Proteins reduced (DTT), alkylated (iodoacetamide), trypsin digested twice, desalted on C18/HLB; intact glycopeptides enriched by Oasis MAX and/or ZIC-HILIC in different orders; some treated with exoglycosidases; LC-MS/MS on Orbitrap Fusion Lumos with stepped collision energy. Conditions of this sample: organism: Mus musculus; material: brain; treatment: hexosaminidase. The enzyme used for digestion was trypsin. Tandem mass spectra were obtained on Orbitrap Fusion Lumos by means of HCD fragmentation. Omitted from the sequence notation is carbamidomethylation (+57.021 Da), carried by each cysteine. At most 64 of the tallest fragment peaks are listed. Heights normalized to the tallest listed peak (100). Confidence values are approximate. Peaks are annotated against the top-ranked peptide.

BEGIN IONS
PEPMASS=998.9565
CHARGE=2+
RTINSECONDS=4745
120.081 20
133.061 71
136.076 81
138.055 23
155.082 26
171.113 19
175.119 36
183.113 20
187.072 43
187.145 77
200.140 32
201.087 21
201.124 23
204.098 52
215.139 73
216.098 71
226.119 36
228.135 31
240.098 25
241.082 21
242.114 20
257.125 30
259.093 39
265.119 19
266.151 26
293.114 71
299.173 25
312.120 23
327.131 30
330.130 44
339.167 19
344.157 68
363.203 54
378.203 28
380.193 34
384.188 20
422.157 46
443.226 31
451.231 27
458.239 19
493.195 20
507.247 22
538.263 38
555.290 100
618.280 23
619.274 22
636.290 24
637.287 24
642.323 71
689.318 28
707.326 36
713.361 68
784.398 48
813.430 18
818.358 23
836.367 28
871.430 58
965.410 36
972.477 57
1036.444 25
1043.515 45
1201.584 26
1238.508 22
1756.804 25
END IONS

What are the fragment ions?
[(133.061, "y1"), (204.098, "y2"), (215.139, "b2"), (378.203, "b3"), (507.247, "b4"), (636.290, "b5"), (707.326, "b6"), (836.367, "b7"), (965.410, "b8"), (1036.444, "b9"), (1238.508, "b11"), (187.072, "y2-NH3"), (618.280, "b5-H2O"), (689.318, "b6-H2O"), (818.358, "b7-H2O"), (187.145, "a2"), (299.173, "internal QVA"), (312.120, "internal EEA-H2O"), (330.130, "internal EEA"), (344.157, "internal SQQ"), (422.157, "internal YEE"), (443.226, "internal SQQV"), (493.195, "internal YEEA"), (136.076, "Imm-Y")]

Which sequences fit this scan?
TLYEEAEEASDISQQVAN
Assignment confidence: almost certain, 99%

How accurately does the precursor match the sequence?
We calculate m/z 998.9527, so the error is +3.8 ppm.

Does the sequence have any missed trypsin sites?
It has none.